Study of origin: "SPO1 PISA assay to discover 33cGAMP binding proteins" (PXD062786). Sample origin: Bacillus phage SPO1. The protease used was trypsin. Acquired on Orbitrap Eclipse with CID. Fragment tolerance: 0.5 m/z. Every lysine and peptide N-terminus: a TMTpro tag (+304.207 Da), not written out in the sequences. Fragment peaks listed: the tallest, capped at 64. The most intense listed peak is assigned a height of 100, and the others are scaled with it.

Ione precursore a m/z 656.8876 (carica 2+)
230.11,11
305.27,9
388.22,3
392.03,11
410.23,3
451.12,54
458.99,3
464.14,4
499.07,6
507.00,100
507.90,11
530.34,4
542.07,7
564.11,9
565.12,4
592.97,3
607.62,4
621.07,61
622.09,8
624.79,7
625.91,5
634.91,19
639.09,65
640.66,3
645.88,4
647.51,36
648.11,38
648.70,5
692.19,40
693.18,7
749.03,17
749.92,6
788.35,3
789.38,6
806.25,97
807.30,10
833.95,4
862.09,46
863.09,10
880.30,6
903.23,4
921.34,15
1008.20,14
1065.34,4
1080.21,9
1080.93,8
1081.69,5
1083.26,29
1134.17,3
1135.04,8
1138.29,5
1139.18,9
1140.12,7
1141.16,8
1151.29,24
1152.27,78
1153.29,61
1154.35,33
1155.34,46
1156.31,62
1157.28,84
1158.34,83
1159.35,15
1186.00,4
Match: SDNAGLK
P(correct): 98%
Also possible: none
Modified residues: only the fixed ones
Monoisotopic mass: 1311.7644 Da
Precursor mass error: -2.8 ppm
Backbone bonds with an ion: 5 of 6
Neutral mass: 1311.761 Da
Residues the ladder does not order: A4-G5
Identified fragments: 451.12 y1; 564.11 y2; 692.19 y4; 806.25 y5; 921.34 y6; 392.03 b1; 507.00 b2; 621.07 b3; 749.03 b5; 862.09 b6; 788.35 y5-H2O; 903.23 y6-H2O; 648.11 parent-H2O^2; 507.90 b2 iso1; 565.12 y2 iso1; 622.09 b3 iso1; 693.18 y4 iso1; 749.92 b5 iso1; 807.30 y5 iso1; 863.09 b6 iso1